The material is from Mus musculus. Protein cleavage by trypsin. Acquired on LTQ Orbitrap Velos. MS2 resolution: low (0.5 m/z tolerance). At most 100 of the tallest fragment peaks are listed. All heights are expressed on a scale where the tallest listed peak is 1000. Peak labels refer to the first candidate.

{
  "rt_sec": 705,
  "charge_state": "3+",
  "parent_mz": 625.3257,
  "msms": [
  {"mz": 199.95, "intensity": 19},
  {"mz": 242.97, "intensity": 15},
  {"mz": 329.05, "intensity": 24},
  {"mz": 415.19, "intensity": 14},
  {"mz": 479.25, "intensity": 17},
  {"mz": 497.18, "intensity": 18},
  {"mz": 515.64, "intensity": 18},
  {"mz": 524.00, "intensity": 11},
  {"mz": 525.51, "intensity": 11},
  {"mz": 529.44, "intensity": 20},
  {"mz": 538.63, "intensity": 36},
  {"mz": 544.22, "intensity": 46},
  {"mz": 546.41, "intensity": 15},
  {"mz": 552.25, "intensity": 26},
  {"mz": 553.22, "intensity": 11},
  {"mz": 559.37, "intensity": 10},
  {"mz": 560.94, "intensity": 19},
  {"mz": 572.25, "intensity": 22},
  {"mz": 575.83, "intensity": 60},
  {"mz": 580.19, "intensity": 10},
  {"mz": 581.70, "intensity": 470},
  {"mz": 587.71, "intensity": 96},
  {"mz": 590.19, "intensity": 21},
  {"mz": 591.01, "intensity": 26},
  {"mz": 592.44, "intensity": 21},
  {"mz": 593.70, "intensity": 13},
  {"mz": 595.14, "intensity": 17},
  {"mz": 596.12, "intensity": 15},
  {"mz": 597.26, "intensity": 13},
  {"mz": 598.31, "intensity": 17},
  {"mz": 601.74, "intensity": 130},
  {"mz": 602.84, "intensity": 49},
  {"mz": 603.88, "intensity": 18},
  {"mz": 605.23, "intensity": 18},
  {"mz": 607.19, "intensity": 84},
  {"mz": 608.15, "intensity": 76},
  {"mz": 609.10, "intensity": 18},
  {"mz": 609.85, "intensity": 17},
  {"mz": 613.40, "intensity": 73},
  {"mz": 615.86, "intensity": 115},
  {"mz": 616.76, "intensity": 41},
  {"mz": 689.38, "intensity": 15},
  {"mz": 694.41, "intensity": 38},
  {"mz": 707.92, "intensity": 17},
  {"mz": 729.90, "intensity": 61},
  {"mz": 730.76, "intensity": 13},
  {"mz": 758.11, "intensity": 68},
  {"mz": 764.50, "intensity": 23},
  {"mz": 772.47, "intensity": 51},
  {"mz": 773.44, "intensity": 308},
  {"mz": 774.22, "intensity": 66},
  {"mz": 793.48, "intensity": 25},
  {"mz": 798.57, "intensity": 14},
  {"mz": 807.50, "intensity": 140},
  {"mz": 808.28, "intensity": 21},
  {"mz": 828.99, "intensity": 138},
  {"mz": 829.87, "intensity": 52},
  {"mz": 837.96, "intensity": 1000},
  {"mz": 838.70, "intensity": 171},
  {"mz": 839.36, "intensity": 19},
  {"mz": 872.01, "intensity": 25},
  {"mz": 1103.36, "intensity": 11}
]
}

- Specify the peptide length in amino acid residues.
  16 residues in total.

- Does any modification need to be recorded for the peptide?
  No.

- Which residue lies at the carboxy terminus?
  Leucine or isoleucine, L/I.

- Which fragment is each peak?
  y9++ at 552.25; y11++ at 694.41; y12++ at 729.90; y13++ at 773.44; y14++ at 837.96; y15+++ at 601.74; b3 at 329.05; b13++ at 758.11; b14++ at 807.50; b15++ at 872.01; b15+++ at 581.70; y14-H2O++ at 828.99; b11-H2O++ at 615.86

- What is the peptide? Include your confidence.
  AKESAQRPSHREHVEL, probability 0.99

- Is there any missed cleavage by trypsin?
  missed=2; after K2 and R11.